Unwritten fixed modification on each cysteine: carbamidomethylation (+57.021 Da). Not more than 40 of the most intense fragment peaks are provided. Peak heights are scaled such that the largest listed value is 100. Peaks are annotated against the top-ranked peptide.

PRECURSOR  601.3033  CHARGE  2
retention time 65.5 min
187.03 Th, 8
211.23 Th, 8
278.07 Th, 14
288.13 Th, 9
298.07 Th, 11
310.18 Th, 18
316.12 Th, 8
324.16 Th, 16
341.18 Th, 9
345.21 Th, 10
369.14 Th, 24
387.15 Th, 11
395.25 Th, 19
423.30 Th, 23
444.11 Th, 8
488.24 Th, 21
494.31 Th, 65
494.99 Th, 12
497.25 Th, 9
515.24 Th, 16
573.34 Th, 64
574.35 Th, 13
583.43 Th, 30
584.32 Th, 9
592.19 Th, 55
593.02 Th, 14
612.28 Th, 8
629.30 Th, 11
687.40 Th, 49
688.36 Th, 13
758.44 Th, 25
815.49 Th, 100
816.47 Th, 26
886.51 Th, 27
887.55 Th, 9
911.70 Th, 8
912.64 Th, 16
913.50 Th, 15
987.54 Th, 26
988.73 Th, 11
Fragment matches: y3 +GIR = 345.21 | y5 +PM = 573.34 | y6 +N = 687.40 | y7 +A = 758.44 | y8 +G = 815.49 | y9 +A = 886.51 | y10 +T = 987.54 | y10(2+) = 494.31 | b3 +N[Deamidated]VT = 316.12 | b4 +A = 387.15 | b6 +GA = 515.24 | b7 +N = 629.30 | b3-H2O = 298.07 | b4-H2O = 369.14 | b6-H2O = 497.25 | b7-NH3 = 612.28 | a2 = 187.03 | a3 or y2 = 288.13 | parent-H2O(2+) = 592.19 | y5 iso1 = 574.35 | y6 iso1 = 688.36 | y8 iso1 = 816.47 | y9 iso1 = 887.55 | y10 iso1 = 988.73
Suggested sequence: N[Deamidated]VTAGANPMGIR
Probability: 98%
Modified residues: deamidation on N1; Molecular formula: C49H84N16O17S; Calculated monoisotopic mass: 1200.5921 Da; Error: -0.0 ppm; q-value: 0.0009; Protein's organism: Thermaerobacillus caldiproteolyticus

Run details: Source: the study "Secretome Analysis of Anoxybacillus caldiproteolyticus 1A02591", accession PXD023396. Source species: Thermaerobacillus caldiproteolyticus. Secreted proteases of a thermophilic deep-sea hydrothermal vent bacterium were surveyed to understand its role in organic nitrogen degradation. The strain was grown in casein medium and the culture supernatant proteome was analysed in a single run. Recorded for this sample: strain: 1A02591; material: culture supernatant (secretome); medium: casein medium (0.3% casein, 0.2% yeast extract, artificial seawater, pH 7.5); time: 12 h growth at 55°C; extract: TCA/acetone precipitated proteins, trypsin digest; genome: JAEILW000000000. Cleaved with trypsin. Setup: LTQ Orbitrap Elite, CID. MS2 resolution: low (0.5 m/z tolerance).